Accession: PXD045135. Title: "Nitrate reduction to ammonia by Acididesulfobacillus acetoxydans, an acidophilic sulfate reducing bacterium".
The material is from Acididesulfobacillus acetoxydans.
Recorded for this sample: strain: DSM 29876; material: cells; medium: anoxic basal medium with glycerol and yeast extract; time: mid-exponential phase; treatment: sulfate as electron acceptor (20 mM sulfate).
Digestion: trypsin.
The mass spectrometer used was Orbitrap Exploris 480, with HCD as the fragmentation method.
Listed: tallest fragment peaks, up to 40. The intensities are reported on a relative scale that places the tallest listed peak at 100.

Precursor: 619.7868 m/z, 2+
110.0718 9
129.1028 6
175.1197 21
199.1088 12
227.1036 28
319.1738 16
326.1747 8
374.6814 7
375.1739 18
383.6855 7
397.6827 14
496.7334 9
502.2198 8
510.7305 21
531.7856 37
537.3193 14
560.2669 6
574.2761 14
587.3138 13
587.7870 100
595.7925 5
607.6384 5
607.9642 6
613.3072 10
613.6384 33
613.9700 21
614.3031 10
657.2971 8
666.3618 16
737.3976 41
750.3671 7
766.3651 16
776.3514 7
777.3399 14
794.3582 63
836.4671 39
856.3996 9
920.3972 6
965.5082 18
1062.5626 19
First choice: M[+15.9949]RAGEFPDGSR
Assignment confidence: probable
PTMs: oxidation on M1 | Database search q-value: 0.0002 | Protein: Glutamine--tRNA ligase (glnS, A0A8S0VX68) | Position in protein: 170-180 | Organism: Acididesulfobacillus acetoxydans | Residues whose order the peaks leave open: M1-A3, G4-D8, G9-S10
Ions assigned: 587.79 -> prec-64^2, 175.12 -> y1, 375.17 -> b3, 319.17 -> y3, 856.40 -> b8-64, 920.40 -> b8
Likely also present: QADREGHPEVAEAYKR, charge 3, m/z 619.31; its peaks: 657.30 -> b6, 666.36 -> y5, 737.40 -> y6, 794.36 -> b7, 836.47 -> y7, 965.51 -> y8, 1062.56 -> y9